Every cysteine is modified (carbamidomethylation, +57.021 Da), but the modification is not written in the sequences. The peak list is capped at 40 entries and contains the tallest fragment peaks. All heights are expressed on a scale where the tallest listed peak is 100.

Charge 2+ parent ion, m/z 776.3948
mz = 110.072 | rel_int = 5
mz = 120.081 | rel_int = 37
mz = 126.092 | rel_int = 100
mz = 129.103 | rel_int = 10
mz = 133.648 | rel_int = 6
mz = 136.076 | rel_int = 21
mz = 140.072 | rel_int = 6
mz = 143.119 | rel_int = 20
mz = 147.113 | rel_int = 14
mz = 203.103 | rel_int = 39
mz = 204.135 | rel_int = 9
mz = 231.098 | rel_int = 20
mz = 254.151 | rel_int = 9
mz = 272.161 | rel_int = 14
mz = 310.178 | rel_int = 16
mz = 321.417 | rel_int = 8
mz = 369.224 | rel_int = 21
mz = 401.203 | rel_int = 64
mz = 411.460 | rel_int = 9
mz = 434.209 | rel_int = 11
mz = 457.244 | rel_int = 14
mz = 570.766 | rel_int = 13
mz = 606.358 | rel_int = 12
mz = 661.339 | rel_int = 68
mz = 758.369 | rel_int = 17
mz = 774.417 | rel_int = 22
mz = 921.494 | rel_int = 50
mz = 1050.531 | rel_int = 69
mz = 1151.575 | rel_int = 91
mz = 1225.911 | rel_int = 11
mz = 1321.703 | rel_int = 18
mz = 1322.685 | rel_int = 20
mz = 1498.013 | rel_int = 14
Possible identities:
* [+42.0106]-TEKTEFLGFFYK (possible, 55%)
* TEK[+42.0106]TEFLGFFYK (possible, 45%)
From protein: Serine/threonine-protein phosphatase 4 regulatory subunit 3A (PPP4R3A, Q6IN85); Species: Homo sapiens
Peak labels (best match): 147.113 y1 | 310.178 y2 | 457.244 y3 | 661.339 y5 | 774.417 y6 | 921.494 y7 | 1050.531 y8 | 1151.575 y9 | 401.203 b3 | 129.103 y1-H2O | 203.103 internal TE-CO | 231.098 internal TE | 120.081 Imm-F | 136.076 Imm-Y

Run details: The analysed material came from Homo sapiens. Digestion: trypsin. Spectra were acquired by HCD fragmentation.